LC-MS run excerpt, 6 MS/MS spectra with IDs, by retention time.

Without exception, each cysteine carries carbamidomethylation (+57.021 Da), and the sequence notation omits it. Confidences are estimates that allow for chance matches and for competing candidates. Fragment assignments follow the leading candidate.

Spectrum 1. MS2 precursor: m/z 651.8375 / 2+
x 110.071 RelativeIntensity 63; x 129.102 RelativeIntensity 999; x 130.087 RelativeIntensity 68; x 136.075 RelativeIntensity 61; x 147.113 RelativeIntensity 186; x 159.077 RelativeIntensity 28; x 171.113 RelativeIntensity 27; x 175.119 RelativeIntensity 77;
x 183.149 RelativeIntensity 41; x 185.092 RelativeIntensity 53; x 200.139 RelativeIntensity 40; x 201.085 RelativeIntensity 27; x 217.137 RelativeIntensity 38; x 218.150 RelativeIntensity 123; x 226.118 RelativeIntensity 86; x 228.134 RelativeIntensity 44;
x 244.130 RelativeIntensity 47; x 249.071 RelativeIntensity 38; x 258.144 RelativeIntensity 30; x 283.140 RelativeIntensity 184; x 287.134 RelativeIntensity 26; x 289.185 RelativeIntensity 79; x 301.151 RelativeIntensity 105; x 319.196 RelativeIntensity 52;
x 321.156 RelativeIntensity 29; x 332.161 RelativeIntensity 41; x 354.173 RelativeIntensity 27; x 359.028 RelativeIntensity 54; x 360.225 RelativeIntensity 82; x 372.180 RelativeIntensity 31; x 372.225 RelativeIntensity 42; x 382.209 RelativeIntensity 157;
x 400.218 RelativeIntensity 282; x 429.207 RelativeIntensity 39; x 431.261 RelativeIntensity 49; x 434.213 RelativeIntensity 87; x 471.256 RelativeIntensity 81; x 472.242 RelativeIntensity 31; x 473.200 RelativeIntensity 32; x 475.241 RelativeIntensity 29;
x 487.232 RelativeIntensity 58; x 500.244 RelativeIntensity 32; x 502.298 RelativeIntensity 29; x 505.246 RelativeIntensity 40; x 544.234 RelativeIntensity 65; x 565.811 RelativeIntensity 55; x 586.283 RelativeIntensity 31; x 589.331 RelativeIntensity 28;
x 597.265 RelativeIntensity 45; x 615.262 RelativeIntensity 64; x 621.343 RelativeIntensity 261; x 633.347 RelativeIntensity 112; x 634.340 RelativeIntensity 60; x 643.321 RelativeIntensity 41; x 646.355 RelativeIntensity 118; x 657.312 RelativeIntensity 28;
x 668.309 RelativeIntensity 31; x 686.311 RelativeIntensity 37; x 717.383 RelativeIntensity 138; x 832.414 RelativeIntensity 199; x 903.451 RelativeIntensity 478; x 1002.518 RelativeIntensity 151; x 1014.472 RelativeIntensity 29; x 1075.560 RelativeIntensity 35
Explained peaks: 129.10 is y1-H2O; 130.09 is y1-NH3; 147.11 is y1; 159.08 is internal-SA; 171.11 is internal-VA; 200.14 is y2-H2O; 218.15 is y2; 244.13 is internal-DK; 283.14 is b3-H2O; 287.13 is internal-AGSA; 289.19 is y3; 301.15 is b3; 360.23 is y4; 372.23 is a4; 382.21 is b4-H2O; 400.22 is b4; 431.26 is y5; 471.26 is b5; 502.30 is y6; 565.81 is y13 2+; 586.28 is b6; 589.33 is y7; 643.32 is parent-NH3 2+; 646.36 is y8; 717.38 is y9; 832.41 is y10; 903.45 is y11; 1002.52 is y12
Rank 1: GDKVADAGSAAAAAK (firm, 99%)

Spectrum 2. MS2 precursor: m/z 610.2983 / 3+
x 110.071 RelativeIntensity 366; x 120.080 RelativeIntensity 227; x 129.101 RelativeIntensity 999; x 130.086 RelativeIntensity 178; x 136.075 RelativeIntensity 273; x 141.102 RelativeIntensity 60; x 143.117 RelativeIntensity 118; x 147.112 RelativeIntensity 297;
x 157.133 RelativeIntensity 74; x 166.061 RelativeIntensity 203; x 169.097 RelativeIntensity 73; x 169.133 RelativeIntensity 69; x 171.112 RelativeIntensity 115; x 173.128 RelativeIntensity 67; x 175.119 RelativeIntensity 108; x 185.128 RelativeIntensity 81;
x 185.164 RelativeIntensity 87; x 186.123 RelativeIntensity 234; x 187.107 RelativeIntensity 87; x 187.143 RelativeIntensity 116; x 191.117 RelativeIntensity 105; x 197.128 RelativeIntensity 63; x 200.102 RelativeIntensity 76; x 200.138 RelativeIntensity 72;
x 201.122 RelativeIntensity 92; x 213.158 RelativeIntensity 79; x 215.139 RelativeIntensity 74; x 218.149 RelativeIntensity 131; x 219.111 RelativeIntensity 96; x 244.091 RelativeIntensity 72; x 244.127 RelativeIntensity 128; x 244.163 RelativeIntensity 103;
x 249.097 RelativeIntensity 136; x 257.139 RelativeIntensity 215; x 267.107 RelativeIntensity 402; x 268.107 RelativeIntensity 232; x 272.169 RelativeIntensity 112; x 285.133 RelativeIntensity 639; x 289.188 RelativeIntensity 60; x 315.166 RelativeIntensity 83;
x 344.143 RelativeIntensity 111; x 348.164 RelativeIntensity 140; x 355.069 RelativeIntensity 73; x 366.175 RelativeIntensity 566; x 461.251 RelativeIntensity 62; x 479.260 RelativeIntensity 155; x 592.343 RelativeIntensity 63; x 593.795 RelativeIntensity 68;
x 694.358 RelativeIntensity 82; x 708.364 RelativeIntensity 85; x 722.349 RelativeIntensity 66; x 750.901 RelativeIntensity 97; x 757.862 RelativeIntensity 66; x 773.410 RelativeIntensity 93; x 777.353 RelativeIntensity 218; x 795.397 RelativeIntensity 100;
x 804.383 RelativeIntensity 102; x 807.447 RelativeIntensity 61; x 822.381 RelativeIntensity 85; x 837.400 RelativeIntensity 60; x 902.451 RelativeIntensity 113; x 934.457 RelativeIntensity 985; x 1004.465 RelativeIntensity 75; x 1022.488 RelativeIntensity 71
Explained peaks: 110.07 is immonium H; 120.08 is immonium F; 129.10 is y1-H2O; 130.09 is y1-NH3; 147.11 is y1; 169.10 is b2-NH3; 186.12 is b2; 200.14 is y2-H2O; 201.12 is y2-NH3; 218.15 is y2; 289.19 is y3; 315.17 is b3; 593.80 is y11 2+; 722.35 is y14 2+; 757.86 is y15 2+; 773.41 is y8; 822.38 is y16 2+; 902.45 is y9; 1022.49 is y10-NH3
Rank 1: GKEAAADFHEAENVAAAK (firm, 99%)

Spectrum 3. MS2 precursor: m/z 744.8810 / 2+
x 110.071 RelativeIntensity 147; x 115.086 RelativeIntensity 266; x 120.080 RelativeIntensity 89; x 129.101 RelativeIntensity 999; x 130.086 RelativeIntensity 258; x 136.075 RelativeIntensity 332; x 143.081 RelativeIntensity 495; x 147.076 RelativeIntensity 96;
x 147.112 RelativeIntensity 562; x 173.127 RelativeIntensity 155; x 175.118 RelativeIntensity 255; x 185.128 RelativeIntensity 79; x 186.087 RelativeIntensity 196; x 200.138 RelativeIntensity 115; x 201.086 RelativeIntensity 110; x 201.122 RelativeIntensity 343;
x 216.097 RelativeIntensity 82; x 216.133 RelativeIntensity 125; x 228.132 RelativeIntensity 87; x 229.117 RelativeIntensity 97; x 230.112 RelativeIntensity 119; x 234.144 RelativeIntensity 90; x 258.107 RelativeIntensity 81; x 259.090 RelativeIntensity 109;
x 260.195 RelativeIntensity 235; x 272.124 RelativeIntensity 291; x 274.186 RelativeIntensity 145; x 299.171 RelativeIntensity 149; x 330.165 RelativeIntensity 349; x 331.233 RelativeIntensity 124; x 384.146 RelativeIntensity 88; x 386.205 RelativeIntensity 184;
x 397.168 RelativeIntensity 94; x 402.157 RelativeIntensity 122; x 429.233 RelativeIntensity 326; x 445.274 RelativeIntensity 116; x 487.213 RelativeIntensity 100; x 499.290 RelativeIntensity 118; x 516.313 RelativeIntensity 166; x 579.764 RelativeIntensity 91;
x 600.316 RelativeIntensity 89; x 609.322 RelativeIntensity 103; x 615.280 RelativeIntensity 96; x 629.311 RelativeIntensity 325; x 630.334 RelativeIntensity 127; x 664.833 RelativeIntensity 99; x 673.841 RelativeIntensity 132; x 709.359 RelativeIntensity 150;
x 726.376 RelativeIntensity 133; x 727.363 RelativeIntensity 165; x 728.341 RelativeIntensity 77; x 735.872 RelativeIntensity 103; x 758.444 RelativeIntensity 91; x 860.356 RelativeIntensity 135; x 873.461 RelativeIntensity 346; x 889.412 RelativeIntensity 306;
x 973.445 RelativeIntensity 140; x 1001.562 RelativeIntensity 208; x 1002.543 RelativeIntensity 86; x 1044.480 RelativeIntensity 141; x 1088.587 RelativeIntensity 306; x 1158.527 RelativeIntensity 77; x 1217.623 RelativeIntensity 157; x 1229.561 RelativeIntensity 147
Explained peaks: 115.09 is a2; 129.10 is y1-H2O; 130.09 is y1-NH3; 143.08 is b2; 147.11 is y1; 185.13 is internal-IA; 186.09 is internal-AN; 201.09 is internal-AE; 216.13 is internal-SK; 259.09 is internal-EE; 260.20 is y2; 272.12 is b3; 299.17 is internal-IAN; 331.23 is y3; 445.27 is y4; 499.29 is y5-NH3; 516.31 is y5; 579.76 is b11 2+; 600.32 is y11-H2O 2+; 609.32 is y11 2+; 615.28 is b12 2+; 664.83 is y12-H2O 2+; 673.84 is y12 2+; 709.36 is y13 2+; 735.87 is parent-H2O 2+; 758.44 is y7; 860.36 is b8; 873.46 is y8; 973.45 is b9; 1001.56 is y9; 1044.48 is b10; 1088.59 is y10; 1158.53 is b11; 1217.62 is y11; 1229.56 is b12
Rank 1: AAEESKDEIANALK (firm, 99%)

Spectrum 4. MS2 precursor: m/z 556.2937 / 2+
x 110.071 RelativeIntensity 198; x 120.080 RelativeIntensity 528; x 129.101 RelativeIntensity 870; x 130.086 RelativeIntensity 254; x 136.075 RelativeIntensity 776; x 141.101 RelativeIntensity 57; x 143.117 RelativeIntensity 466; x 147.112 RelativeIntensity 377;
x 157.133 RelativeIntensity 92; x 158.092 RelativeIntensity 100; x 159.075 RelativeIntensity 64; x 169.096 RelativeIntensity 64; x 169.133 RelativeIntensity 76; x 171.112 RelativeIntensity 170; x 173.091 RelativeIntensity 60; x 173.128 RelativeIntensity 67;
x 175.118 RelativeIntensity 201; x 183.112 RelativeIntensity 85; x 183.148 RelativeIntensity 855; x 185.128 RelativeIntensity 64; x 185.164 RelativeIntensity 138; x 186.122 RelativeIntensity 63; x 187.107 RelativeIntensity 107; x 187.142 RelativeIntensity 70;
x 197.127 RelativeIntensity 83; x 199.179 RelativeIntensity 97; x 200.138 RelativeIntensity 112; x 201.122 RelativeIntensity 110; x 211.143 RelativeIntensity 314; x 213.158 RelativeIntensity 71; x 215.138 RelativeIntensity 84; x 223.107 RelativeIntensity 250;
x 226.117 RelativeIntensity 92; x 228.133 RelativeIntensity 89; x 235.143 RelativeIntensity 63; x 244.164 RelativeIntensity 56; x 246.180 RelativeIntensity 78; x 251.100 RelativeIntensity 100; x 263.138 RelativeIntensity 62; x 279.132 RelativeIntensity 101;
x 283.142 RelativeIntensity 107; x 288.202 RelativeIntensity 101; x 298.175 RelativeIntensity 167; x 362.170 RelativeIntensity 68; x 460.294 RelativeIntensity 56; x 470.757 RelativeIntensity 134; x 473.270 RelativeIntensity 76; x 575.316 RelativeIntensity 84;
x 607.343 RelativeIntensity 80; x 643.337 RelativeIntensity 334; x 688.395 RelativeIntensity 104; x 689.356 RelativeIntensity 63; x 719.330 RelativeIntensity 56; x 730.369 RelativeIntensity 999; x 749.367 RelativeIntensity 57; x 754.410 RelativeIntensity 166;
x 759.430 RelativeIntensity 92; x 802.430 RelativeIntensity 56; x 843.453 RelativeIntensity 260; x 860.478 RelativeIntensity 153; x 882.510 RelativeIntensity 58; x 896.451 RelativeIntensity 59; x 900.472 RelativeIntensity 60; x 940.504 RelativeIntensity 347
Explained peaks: 120.08 is immonium F; 129.10 is y1-H2O; 130.09 is y1-NH3; 147.11 is y1; 246.18 is y2; 607.34 is y5; 719.33 is b6; 754.41 is y6; 882.51 is y7
Rank 1: NDKFVDFVK (good, 90%)

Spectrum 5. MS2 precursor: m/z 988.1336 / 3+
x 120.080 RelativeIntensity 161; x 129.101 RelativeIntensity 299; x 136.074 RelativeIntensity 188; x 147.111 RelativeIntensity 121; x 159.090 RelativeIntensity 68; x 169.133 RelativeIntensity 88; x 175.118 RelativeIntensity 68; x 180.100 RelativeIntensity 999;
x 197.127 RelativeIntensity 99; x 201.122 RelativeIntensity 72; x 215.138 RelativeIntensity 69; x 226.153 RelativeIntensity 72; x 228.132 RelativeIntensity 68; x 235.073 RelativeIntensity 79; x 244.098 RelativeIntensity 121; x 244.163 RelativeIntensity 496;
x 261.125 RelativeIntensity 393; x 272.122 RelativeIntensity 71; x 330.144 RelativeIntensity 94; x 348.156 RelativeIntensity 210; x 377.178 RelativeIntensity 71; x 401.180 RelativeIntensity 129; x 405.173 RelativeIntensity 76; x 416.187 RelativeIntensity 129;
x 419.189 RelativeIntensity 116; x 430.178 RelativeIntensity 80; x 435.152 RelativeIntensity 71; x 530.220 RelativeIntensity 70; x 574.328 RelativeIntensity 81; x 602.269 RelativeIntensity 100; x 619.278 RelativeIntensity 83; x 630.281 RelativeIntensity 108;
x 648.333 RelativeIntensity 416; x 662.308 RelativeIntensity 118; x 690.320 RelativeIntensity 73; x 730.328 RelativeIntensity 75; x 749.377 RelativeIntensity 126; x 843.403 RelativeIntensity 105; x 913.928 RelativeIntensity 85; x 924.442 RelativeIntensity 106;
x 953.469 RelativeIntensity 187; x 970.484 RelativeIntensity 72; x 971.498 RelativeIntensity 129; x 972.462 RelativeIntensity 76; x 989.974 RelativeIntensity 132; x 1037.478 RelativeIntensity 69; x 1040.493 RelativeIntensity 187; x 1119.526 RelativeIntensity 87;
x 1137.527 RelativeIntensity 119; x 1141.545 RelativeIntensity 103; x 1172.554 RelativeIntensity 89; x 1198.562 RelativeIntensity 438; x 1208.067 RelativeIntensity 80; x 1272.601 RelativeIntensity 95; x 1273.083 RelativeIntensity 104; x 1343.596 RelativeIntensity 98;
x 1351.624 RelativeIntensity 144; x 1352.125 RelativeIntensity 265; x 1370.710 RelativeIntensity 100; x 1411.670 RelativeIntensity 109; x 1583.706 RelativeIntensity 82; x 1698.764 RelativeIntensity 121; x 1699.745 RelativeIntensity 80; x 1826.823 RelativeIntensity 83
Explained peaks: 120.08 is immonium F; 129.10 is y1-H2O; 136.07 is immonium Y; 147.11 is y1; 197.13 is b2-CH4SO; 226.15 is y2-H2O; 235.07 is internal-M(+15.99)S; 244.16 is y2; 261.13 is b2; 272.12 is internal-AEA; 330.14 is b3-H2O; 348.16 is b3; 401.18 is b4-H2O; 405.17 is internal-PSGY; 419.19 is b4; 435.15 is internal-M(+15.99)SAE; 530.22 is b5-H2O; 619.28 is b6; 648.33 is y6; 662.31 is a7; 690.32 is b7; 749.38 is y7; 913.93 is y18 2+; 953.47 is y9; 1040.49 is y10; 1141.55 is y11; 1172.55 is y23 2+; 1198.56 is y12; 1208.07 is y24 2+; 1272.60 is y25 2+; 1351.62 is y27 2+; 1352.13 is y27 2+ M+1; 1411.67 is y14; 1583.71 is y16; 1698.76 is y17; 1826.82 is y18
Rank 1: IM(+15.99)SAEAAAEFVKDGDNVGTSGFTPSGYPK (firm, 99%)

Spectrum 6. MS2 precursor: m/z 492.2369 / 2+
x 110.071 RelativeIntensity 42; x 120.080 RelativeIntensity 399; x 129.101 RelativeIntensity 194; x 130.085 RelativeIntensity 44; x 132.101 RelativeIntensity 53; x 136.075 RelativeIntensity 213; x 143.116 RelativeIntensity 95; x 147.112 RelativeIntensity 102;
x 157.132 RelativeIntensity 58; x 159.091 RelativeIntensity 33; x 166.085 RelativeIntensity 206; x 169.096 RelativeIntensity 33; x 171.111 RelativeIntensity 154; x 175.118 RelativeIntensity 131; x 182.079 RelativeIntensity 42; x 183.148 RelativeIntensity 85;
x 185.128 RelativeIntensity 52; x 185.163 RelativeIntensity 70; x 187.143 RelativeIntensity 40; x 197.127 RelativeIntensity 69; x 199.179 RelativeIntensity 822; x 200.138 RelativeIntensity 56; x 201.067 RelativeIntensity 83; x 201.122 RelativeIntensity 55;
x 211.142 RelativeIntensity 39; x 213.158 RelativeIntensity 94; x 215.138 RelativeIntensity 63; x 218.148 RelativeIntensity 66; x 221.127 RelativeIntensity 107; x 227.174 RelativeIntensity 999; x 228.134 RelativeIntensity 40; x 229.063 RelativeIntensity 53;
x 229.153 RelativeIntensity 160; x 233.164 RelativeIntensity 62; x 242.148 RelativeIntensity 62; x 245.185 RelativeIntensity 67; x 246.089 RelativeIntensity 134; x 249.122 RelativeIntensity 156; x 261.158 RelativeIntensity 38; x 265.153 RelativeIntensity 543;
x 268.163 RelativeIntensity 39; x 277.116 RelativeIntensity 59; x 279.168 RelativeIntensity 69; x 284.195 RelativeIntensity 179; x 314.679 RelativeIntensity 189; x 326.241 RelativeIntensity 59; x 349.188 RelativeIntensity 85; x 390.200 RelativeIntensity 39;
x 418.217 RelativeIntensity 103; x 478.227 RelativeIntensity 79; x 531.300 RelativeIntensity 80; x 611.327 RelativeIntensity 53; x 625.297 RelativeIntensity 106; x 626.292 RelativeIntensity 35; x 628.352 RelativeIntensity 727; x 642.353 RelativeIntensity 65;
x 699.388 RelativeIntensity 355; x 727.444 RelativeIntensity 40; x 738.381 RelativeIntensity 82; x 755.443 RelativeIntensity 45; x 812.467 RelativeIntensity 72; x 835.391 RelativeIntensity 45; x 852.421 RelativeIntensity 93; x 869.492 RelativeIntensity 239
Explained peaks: 120.08 is immonium F; 129.10 is y1-H2O; 130.09 is y1-NH3; 147.11 is y1; 200.14 is y2-H2O; 201.12 is y2-NH3; 218.15 is y2; 229.06 is b2-NH3; 246.09 is b2; 349.19 is y3; 478.23 is y4; 625.30 is y5; 738.38 is y6; 835.39 is y7-NH3; 852.42 is y7
Rank 1: MNLFEMAK (firm, 99%)

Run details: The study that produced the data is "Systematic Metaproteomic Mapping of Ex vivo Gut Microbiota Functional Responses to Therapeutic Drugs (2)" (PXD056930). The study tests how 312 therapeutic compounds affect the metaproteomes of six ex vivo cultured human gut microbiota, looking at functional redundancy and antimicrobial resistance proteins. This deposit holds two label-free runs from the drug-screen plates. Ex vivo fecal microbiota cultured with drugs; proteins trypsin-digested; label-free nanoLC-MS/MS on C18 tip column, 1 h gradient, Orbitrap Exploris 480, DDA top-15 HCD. Conditions of this sample: organism: human gut metagenome; material: feces (ex vivo cultured gut microbiota). The digestion used trypsin. MS/MS on Orbitrap Exploris 480, fragmentation by HCD.